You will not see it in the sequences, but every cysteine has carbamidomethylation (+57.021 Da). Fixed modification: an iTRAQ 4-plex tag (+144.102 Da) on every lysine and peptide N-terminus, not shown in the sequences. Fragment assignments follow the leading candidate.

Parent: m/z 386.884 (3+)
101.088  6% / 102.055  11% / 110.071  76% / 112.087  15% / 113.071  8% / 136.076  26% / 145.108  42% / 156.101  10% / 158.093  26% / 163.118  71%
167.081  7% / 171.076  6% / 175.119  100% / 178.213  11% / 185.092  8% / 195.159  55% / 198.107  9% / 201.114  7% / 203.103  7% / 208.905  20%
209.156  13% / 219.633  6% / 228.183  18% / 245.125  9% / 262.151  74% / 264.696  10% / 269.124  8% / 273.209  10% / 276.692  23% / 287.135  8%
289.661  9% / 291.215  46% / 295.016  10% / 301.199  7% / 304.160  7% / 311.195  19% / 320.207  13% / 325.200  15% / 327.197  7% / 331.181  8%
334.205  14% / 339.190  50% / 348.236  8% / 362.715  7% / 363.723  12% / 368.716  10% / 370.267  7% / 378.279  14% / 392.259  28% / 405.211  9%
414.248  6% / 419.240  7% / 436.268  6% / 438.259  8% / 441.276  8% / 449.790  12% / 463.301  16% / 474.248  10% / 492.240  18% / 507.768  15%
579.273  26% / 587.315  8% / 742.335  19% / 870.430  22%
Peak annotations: 175.119 y1+ +R, 304.160 y2+ +E, 405.211 y3+ +T, 492.240 y4+ +S, 579.273 y5+ +S, 742.335 y6+ +Y, 209.156 b1++ +K, 334.205 b3++ +YS, 158.093 y1-NH3+, 287.135 y2-NH3+, 325.200 b3-H2O++, 368.716 b4-H2O++, 419.240 b5-H2O++, 102.055 imm(E), 112.087 imm(R-NH3), 136.076 imm(Y), 145.108 cleaved tag
Ranking:
1. KYSSTER | 99%
Modified residues: only the fixed ones
Matched intensity: 31%
From protein: DnaJ heat shock protein family (Hsp40) member C13 (Dnajc13, D4AFX7)
Residues: 305-311
Organism: Mus musculus
Residues whose order the peaks leave open: none

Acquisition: The specimen is from Mus musculus. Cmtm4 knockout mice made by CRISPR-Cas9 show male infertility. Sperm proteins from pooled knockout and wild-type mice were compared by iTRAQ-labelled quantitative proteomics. Recorded for this sample: material: sperm; itraq mix: Cmtm4 knockout and wild type. The digestion used trypsin. MS instrument: Q Exactive.